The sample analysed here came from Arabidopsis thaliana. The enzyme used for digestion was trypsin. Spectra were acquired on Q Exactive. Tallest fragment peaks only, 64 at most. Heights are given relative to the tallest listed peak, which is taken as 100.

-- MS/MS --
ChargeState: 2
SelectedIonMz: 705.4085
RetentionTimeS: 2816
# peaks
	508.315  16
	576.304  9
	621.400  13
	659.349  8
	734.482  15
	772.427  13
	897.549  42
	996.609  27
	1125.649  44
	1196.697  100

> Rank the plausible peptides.
NVAEVYLLTIFK
Match probability: 99%

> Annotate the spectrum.
- y4, 508.315
- y5, 621.400
- y6, 734.482
- y7, 897.549
- y8, 996.609
- y9, 1125.649
- y10, 1196.697